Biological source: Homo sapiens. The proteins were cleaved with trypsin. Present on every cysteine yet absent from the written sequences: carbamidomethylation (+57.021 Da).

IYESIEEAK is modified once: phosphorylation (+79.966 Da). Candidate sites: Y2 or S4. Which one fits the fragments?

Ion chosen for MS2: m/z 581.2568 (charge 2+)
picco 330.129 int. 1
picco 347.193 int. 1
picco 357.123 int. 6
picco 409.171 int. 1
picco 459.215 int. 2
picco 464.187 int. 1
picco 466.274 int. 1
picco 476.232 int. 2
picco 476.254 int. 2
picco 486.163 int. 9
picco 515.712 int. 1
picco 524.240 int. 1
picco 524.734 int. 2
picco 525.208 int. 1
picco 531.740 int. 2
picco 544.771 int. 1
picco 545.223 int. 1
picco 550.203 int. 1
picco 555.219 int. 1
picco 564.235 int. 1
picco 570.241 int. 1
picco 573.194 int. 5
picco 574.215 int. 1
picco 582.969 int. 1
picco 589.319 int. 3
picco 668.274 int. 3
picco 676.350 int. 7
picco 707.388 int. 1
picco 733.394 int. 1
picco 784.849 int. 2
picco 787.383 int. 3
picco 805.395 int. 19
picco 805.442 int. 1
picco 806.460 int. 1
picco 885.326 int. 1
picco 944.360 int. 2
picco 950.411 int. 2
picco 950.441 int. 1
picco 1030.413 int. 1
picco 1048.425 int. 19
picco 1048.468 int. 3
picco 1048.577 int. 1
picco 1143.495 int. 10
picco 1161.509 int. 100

A fit to b3 at 486.163, y6 at 676.350 and y7 at 805.395 is obtained with Y2 and not with S4. Localized to Y2: IY[+79.9663]ESIEEAK.

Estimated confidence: confident
Ion assignments: y3 347.19, y4 476.23, y5 589.32, y6 676.35, y7 805.40, y8 1048.43, b2 357.12, b3 486.16, b4 573.19, b7 944.36, y7-18 787.38, y8-18 1030.41, y8-18^2 515.71, b5-18 668.27, parent 1161.51, internal-EEA 330.13